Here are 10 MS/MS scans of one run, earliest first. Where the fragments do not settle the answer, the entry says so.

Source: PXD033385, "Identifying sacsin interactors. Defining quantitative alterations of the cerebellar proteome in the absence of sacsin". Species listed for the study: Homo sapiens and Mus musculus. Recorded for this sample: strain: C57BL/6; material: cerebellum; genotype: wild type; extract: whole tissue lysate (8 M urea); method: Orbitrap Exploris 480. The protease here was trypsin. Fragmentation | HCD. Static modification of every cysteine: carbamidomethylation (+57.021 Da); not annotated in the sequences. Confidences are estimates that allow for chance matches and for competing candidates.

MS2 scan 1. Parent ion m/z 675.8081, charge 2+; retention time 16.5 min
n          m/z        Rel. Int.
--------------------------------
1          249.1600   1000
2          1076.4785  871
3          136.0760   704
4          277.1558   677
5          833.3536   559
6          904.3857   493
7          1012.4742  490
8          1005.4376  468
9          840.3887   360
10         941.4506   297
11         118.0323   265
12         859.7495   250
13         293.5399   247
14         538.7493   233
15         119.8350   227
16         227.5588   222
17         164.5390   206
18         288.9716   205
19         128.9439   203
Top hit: none found

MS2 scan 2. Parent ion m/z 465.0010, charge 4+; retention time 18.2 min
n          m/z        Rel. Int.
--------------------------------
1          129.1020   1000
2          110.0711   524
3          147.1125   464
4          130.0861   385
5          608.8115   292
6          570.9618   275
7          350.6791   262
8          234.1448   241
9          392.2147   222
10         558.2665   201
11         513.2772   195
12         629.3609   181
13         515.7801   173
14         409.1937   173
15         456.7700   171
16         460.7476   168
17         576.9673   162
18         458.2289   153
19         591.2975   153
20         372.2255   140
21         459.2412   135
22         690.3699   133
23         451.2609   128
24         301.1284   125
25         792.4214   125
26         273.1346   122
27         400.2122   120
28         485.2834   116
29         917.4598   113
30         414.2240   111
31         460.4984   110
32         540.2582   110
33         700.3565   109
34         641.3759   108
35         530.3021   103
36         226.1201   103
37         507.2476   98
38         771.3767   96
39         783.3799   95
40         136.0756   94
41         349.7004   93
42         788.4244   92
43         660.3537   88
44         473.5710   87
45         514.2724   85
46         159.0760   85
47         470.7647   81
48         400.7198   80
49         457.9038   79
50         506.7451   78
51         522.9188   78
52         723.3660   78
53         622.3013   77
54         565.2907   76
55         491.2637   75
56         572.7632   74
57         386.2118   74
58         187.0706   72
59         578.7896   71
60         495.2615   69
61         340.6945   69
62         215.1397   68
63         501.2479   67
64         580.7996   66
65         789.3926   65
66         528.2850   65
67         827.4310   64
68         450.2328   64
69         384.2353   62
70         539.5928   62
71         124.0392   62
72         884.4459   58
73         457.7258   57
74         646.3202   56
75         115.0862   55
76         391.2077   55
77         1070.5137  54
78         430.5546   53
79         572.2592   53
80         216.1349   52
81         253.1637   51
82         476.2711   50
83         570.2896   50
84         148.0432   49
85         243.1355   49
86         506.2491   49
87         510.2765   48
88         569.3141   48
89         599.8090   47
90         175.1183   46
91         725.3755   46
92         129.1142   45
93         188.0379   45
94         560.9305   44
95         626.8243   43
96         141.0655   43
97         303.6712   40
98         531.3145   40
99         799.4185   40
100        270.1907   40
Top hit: none found

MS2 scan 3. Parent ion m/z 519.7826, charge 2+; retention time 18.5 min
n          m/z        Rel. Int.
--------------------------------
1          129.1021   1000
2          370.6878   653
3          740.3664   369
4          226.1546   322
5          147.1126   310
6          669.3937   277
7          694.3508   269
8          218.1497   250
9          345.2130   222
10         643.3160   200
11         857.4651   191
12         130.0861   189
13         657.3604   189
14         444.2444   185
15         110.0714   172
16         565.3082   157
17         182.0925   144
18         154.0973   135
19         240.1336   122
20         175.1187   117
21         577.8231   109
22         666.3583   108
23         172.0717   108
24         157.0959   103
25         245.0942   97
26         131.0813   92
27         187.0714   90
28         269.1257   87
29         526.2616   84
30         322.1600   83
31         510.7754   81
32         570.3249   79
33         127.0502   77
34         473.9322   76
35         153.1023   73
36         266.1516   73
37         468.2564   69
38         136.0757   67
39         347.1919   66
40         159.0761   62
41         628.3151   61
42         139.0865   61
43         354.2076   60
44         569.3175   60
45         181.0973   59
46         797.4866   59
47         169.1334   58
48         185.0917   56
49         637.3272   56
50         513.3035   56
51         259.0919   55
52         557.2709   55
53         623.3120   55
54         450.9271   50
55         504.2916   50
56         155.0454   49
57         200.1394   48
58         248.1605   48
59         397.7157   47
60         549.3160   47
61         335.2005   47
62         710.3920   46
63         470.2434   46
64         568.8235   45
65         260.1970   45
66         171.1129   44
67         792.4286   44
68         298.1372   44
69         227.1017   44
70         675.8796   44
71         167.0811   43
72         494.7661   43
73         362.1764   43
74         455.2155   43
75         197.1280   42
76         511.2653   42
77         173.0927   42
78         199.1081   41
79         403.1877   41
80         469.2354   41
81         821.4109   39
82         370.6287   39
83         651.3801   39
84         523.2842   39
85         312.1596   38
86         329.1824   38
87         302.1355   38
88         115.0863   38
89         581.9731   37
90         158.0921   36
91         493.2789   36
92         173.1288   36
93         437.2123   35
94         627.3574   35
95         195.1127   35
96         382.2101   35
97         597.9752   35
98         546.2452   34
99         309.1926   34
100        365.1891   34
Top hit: QAS(-h2o)ISGPAPTK
Chance of being right: 30%
Alternative assignments: nothing close
Peak labels: {"129.1021": "y1-H2O", "130.0861": "y1-NH3", "147.1126": "y1", "182.0925": "b2-H2O", "248.1605": "y2", "266.1516": "PAP internal", "269.1257": "b3", "329.1824": "y7++", "345.2130": "y3", "382.2101": "b4", "469.2354": "b5", "510.7754": "precursor-H2O++", "511.2653": "precursor-NH3++", "513.3035": "y5", "526.2616": "b6", "570.3249": "y6", "623.3120": "b7", "657.3604": "y7", "666.3583": "a8", "694.3508": "b8"}

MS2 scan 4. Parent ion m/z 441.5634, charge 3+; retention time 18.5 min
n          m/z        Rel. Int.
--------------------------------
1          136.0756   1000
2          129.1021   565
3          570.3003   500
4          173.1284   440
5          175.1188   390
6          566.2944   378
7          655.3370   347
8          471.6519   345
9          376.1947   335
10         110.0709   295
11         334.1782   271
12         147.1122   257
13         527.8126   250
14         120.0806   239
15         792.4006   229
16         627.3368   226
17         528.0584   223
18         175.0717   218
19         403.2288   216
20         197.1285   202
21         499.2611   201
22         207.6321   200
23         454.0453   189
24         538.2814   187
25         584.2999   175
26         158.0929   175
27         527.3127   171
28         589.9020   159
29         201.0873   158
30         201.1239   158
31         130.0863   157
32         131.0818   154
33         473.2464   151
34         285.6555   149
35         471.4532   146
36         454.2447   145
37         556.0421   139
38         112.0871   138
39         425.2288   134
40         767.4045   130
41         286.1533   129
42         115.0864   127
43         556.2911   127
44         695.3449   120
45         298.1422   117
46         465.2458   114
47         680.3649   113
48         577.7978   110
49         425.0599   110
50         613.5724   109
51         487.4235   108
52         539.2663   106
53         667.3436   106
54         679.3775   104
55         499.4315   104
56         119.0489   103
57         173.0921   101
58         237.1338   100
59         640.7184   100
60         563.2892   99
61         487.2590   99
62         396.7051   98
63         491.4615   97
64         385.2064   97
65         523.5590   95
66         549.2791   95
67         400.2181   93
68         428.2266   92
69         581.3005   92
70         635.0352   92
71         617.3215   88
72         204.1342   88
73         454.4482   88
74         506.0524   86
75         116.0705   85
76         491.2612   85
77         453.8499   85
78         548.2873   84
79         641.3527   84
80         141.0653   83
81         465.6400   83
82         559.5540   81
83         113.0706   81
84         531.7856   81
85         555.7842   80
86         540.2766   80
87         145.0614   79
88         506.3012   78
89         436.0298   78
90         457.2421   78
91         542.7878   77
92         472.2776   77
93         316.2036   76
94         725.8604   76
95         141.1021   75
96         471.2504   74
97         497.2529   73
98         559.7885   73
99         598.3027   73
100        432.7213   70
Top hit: RMAGPAAPPGGSPR picked at isotope +1
Chance of being right: 45%
Alternative assignments: nothing close
Peak labels: {"112.0871": "Imm-R-NH3", "158.0929": "y1-NH3", "175.1188": "y1", "285.6555": "y6++", "334.1782": "y7++", "396.7051": "y9-NH3++", "425.2288": "b9++", "473.2464": "y5", "566.2944": "b6-H2O", "570.3003": "y6", "584.2999": "b6", "627.3368": "a7", "655.3370": "b7", "667.3436": "y7", "792.4006": "y9-NH3"}

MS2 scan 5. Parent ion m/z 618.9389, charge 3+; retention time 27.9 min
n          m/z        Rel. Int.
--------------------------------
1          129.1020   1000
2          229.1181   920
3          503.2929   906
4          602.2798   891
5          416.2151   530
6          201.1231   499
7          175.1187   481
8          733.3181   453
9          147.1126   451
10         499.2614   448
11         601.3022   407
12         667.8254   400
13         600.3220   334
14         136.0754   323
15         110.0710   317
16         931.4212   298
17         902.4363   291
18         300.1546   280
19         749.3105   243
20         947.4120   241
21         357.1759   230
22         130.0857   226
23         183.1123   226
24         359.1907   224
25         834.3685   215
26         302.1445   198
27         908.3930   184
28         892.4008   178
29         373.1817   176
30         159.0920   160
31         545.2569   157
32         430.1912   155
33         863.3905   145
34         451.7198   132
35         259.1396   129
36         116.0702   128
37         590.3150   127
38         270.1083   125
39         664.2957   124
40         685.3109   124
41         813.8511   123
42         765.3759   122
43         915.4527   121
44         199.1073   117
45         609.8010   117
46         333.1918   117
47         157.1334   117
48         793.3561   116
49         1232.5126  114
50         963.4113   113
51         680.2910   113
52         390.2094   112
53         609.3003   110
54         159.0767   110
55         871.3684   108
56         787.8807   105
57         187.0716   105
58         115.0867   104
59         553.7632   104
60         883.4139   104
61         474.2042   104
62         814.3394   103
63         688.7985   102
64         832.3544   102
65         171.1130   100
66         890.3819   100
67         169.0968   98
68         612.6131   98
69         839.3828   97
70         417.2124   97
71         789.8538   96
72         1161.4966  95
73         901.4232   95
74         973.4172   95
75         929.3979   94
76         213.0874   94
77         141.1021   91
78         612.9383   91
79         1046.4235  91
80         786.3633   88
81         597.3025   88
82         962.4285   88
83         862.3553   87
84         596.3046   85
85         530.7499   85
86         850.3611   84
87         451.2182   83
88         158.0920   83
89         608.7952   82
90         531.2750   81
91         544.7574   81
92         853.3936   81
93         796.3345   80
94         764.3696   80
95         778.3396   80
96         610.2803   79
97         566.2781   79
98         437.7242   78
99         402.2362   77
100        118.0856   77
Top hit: no confident match

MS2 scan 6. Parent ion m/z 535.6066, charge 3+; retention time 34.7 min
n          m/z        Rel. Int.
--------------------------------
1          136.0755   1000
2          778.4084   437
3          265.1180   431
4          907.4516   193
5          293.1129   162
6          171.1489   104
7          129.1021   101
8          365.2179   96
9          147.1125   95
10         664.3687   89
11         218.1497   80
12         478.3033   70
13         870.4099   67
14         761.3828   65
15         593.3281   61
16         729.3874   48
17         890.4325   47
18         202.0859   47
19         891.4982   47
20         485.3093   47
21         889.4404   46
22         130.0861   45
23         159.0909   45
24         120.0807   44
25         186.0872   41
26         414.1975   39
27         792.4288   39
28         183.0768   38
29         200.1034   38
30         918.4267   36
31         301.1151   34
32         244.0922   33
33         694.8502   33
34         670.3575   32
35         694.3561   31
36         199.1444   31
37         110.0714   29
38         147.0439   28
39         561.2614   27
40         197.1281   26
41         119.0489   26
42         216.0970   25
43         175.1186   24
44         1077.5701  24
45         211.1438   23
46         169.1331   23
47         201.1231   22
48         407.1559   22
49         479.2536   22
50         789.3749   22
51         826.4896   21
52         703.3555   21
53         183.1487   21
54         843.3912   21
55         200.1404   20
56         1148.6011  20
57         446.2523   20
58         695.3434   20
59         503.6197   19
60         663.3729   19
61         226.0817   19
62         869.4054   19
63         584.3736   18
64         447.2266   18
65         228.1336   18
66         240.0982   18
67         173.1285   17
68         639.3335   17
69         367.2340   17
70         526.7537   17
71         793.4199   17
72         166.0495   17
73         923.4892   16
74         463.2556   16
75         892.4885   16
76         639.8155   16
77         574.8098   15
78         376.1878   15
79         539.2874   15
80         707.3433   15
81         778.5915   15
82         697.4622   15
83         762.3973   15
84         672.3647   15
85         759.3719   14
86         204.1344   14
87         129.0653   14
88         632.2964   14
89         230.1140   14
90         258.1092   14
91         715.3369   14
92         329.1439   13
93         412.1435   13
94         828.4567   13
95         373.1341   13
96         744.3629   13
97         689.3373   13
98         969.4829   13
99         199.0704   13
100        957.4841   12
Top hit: AQQEAWVEKPSFGK
Chance of being right: 90%
Alternative assignments: nothing close
PTMs: none
Bond coverage: 9 of 13
Order not shown by the fragments: A1-Q2, K9-F12
Peak labels: {"120.0807": "Imm-F", "129.1021": "y1-H2O", "130.0861": "y1-NH3", "147.1125": "y1", "159.0909": "Imm-W", "183.0768": "b2-NH3", "200.1034": "b2", "204.1344": "y2", "446.2523": "y8++", "526.7537": "b9-H2O++", "539.2874": "y9++", "574.8098": "y10++", "639.3335": "y11++", "663.3729": "y6", "694.3561": "y12-H2O++", "694.8502": "y12-NH3++", "703.3555": "y12++", "792.4288": "y7", "891.4982": "y8", "1077.5701": "y9", "1148.6011": "y10"}

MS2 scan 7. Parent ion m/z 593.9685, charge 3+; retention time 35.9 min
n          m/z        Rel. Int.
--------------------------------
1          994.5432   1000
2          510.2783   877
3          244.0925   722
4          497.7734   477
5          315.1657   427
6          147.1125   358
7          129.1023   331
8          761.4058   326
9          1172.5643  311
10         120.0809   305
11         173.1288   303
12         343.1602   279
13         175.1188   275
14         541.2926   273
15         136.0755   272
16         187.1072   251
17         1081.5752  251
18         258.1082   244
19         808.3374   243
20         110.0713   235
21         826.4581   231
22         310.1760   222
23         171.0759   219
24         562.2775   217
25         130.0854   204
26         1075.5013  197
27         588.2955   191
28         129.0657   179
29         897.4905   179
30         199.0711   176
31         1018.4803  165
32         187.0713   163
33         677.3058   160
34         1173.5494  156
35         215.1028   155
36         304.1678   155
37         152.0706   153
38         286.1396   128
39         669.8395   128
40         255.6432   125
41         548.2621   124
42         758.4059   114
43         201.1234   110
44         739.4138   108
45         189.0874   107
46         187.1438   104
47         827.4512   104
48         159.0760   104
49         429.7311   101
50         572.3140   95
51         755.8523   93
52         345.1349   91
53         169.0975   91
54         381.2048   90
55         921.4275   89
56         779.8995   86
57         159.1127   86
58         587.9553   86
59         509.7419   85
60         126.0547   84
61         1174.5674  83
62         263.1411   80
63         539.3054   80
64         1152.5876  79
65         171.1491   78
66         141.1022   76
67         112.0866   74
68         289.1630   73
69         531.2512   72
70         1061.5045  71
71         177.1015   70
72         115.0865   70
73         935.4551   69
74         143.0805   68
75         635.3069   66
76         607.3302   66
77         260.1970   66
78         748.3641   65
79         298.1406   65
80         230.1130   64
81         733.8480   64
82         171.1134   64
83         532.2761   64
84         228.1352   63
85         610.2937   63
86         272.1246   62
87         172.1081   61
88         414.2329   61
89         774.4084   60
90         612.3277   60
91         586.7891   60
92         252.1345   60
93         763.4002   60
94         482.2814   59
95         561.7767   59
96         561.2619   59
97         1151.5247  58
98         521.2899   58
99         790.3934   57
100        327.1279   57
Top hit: AGDVVDAASPASTVNHLR
Chance of being right: 99%
Alternative assignments: nothing close
PTMs: none
Bond coverage: 12 of 17
From protein: Thimet oligopeptidase (Thop1, Q8C1A5)
Order not shown by the fragments: A1-G2, T13-V14, N15-L17
Peak labels: {"110.0713": "Imm-H", "112.0866": "Imm-R-NH3", "129.0657": "b2", "175.1188": "y1", "230.1130": "AAS internal", "244.0925": "b3", "258.1082": "DAA internal", "272.1246": "GDV internal", "286.1396": "VDA internal", "315.1657": "a4", "343.1602": "b4", "497.7734": "y9++", "521.2899": "y4-H2O", "539.3054": "y4", "541.2926": "y10++", "588.2955": "precursor-NH3+++", "612.3277": "y12++", "669.8395": "y13++", "739.4138": "y6", "826.4581": "y7", "897.4905": "y8", "994.5432": "y9", "1081.5752": "y10"}

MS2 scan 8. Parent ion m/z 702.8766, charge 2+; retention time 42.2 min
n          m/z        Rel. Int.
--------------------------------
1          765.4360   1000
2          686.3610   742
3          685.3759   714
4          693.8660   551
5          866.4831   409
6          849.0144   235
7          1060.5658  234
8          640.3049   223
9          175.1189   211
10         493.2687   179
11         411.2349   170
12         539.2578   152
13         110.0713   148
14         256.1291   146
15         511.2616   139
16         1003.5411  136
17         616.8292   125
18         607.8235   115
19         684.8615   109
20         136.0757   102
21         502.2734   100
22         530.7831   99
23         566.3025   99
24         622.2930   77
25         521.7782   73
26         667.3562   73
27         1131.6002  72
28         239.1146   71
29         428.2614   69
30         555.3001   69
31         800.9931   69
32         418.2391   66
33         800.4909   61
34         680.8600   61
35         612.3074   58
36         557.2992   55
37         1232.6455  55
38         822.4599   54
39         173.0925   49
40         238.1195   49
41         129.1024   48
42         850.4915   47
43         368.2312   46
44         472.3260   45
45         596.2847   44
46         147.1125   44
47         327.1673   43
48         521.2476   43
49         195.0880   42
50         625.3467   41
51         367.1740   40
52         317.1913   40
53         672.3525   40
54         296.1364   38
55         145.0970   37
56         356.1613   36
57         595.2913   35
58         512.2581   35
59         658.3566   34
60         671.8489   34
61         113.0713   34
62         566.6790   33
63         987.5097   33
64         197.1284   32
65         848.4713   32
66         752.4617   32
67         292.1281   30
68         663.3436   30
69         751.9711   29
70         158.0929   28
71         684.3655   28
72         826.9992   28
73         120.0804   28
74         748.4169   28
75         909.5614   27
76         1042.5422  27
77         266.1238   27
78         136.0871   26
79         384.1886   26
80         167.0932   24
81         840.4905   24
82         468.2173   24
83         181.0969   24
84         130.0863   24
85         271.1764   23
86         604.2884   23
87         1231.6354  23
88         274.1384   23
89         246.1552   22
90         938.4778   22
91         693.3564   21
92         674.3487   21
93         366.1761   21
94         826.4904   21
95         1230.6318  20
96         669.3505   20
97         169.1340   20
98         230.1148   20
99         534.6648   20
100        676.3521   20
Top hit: ATTAGHTPLHTAAR
Chance of being right: 90%
Alternative assignments: nothing close
PTMs: none
Bond coverage: 12 of 13
From protein: Ankyrin-1 (Ank1, Q02357)
Order not shown by the fragments: P8-L9
Peak labels: {"110.0713": "Imm-H", "145.0970": "a2", "158.0929": "y1-NH3", "167.0932": "GH-CO internal", "173.0925": "b2", "175.1189": "y1", "195.0880": "GH internal", "230.1148": "TAG internal", "239.1146": "HT internal", "246.1552": "y2", "256.1291": "b3-H2O", "266.1238": "AGH internal", "274.1384": "b3", "296.1364": "GHT internal", "317.1913": "y3", "327.1673": "b4-H2O", "367.1740": "TAGH internal", "384.1886": "b5-H2O", "418.2391": "y4", "493.2687": "y9-H2O++", "502.2734": "y9++", "511.2616": "a6", "521.2476": "b6-H2O", "521.7782": "y10-H2O++", "530.7831": "y10++", "539.2578": "b6", "555.3001": "y5", "557.2992": "y11-H2O++", "566.3025": "y11++", "607.8235": "y12-H2O++", "612.3074": "a7", "616.8292": "y12++", "622.2930": "b7-H2O", "640.3049": "b7", "658.3566": "y13-H2O++", "667.3562": "y13++", "693.8660": "precursor-H2O++", "748.4169": "y7-NH3", "765.4360": "y7", "848.4713": "y8-H2O", "866.4831": "y8", "987.5097": "b10", "1003.5411": "y9", "1042.5422": "y10-H2O", "1060.5658": "y10", "1131.6002": "y11", "1230.6318": "b13", "1231.6354": "b13 isotope", "1232.6455": "y12"}

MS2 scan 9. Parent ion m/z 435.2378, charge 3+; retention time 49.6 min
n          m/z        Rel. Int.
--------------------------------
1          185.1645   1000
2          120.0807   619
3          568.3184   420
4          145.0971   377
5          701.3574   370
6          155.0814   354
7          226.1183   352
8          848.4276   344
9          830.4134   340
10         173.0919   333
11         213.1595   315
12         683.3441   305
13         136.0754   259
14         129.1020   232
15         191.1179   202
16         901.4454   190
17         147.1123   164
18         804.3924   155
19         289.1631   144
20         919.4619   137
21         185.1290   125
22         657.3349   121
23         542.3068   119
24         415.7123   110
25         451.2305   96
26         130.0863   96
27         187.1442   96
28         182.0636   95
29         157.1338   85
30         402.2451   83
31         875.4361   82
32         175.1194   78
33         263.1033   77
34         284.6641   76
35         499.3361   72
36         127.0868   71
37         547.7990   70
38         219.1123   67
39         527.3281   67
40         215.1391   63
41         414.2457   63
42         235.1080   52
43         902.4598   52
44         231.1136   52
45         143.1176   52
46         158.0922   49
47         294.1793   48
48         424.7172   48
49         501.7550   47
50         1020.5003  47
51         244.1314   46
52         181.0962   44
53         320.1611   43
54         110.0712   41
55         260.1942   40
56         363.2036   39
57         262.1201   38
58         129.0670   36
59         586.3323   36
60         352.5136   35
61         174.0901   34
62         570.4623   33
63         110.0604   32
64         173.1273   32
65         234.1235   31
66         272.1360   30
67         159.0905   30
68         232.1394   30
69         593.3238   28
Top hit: VLATAFDT(-h2o)TLGGR
Chance of being right: 40%
Alternative assignments: VLATAFDTT(-h2o)LGGR, 40%; VLATAFD(-h2o)TTLGGR, 5%
Positional isomers that this scan does not fully resolve.
Peak labels under the best match: {"120.0807": "Imm-F", "145.0971": "AT-CO internal", "155.0814": "AT-H2O internal", "157.1338": "LA-CO internal", "158.0922": "y1-NH3", "173.0919": "AT internal", "175.1194": "y1", "185.1290": "LA internal", "185.1645": "a2", "187.1442": "TL-CO internal", "191.1179": "AF-CO internal", "213.1595": "b2", "215.1391": "TL internal", "219.1123": "AF internal", "226.1183": "ATA-H2O internal", "232.1394": "y2", "235.1080": "FD-CO internal", "244.1314": "ATA internal", "263.1033": "FD internal", "272.1360": "y3-NH3", "284.6641": "y6-H2O++", "289.1631": "y3", "320.1611": "TAF internal", "402.2451": "y4", "415.7123": "y8-H2O++", "424.7172": "y8++", "451.2305": "y9-H2O++", "501.7550": "y10-H2O++", "568.3184": "y6-H2O", "586.3323": "y6", "683.3441": "y7-H2O", "701.3574": "y7", "830.4134": "y8-H2O", "848.4276": "y8", "901.4454": "y9-H2O", "902.4598": "b9", "919.4619": "y9", "1020.5003": "y10"}

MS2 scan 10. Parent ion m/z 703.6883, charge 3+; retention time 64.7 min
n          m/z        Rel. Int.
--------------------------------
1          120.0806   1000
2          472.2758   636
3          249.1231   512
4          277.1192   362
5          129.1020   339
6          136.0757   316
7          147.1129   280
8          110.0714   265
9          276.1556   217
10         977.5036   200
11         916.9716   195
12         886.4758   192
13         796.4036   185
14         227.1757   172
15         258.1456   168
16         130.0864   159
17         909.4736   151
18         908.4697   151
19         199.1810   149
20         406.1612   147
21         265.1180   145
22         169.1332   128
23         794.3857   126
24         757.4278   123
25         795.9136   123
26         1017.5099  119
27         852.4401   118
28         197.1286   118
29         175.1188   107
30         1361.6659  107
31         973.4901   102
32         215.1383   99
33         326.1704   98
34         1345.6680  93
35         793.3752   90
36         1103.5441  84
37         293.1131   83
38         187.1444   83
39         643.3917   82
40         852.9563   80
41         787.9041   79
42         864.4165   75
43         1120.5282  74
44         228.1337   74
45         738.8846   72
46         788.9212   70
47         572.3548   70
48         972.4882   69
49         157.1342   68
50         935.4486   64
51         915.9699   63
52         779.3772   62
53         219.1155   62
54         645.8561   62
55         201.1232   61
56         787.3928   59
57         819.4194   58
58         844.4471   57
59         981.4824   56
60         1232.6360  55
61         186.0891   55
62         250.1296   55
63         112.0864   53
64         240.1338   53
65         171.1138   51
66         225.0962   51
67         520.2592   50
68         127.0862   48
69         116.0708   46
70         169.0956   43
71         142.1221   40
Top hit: unknown